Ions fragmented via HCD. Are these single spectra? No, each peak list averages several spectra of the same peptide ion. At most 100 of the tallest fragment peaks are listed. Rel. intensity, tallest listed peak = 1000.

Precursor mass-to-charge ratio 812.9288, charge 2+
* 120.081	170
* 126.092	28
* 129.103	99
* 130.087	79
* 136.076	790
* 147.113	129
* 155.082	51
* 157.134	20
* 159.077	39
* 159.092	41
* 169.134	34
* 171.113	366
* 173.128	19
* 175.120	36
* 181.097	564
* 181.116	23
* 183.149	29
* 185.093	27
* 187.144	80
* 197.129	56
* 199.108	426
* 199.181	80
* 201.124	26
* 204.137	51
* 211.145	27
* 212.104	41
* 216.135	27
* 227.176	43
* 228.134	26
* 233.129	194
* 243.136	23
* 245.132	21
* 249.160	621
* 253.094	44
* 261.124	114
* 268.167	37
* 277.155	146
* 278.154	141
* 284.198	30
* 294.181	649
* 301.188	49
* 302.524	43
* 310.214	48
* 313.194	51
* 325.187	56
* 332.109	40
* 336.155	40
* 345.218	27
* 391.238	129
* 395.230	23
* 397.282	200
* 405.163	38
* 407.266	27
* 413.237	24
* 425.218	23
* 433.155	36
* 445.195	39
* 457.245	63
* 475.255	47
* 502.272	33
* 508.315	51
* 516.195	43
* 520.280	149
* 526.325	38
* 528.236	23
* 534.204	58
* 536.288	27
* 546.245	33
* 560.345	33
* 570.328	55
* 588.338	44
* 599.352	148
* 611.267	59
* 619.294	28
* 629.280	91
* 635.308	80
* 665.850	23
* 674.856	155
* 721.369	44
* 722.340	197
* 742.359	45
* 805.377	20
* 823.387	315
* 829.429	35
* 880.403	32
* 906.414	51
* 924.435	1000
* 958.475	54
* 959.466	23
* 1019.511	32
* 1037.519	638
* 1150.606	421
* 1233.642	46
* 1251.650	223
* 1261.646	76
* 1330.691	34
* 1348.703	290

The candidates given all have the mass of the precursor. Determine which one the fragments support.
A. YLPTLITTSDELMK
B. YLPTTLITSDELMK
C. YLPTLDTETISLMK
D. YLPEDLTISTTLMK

A; YLPTLITTSDELMK. In terms of matched b and y ions, the counts are 16 for A, 13 for B, 11 for C and 7 for D.

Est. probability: 0.99
Peaks accounted for: 924.435 (y8), 136.076 (imm Y), 1037.519 (y9), 249.160 (a2), 181.097 (int PT-H2O), 199.108 (int PT), 1150.606 (y10), 171.113 (int PT-CO), 823.387 (y7), 1348.703 (y12), 1251.650 (y11), 722.340 (y6), 674.856 (y12++), 520.280 (y4), 277.155 (b2), 278.154 (y2), 147.113 (y1), 391.238 (y3), 261.124 (y2-NH3), 129.103 (y1-H2O), 199.181 (int LI-CO), 635.308 (y5), 130.087 (y1-NH3), 457.245 (b4-H2O), 570.328 (b5-H2O), 475.255 (b4), 1233.642 (y11-H2O), 588.338 (b5), 227.176 (int LI), 332.109 (int SDE), 445.195 (int SDEL), 526.325 (int PTLIT), 405.163 (int TTSD), 433.155 (int TSDE), 1330.691 (y12-H2O), 502.272 (y4-H2O), 560.345 (a5), 1019.511 (y9-H2O), 183.149 (int LP-CO), 211.145 (int LP), 243.136 (int EL), 665.850 (y12-H2O++), 245.132 (int LM), 805.377 (y7-H2O)